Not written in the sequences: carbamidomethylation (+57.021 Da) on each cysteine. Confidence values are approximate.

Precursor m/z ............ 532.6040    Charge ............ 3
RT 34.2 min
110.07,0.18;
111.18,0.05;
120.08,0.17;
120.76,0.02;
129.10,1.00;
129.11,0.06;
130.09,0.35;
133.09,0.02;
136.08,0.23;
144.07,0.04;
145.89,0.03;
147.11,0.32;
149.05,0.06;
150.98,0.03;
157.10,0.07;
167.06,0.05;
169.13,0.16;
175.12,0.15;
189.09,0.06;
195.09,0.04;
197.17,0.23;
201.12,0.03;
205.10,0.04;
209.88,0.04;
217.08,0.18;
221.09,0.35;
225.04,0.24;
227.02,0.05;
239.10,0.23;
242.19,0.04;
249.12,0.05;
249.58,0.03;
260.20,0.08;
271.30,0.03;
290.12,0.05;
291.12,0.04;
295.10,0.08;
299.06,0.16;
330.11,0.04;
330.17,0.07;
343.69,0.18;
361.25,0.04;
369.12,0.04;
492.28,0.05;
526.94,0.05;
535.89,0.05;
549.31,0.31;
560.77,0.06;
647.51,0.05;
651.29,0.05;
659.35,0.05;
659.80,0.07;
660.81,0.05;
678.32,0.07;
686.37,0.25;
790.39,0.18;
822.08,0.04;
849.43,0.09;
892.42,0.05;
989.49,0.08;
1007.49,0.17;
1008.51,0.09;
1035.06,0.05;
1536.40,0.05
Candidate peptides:
- KIDTMGTYHGMTLK, probability 99%
Elemental formula: C69H114N18O21S2
Monoisotopic mass: 1594.7847 Da
Precursor error: +3.4 ppm
Bonds covered: 9 of 13
Protein: Parafibromin (CDC73, Q6P1J9)
Location: 308-321
Protein's organism: Homo sapiens
Ion assignments: 147.11 y1, 260.20 y2, 361.25 y3, 492.28 y4, 549.31 y5, 686.37 y6, 343.69 y6^2, 849.43 y7, 1007.49 y9, 242.19 b2, 129.10 y1-H2O, 130.09 y1-NH3, 989.49 y9-H2O, 560.77 y10-H2O^2, 892.42 b8-H2O, 659.80 b12-H2O^2, 526.94 precursor-NH3^3, 290.12 internal-TMG, 330.17 internal-IDT, 110.07 imm H, 136.08 imm Y

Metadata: Sample origin: Homo sapiens. The fragments were produced by HCD.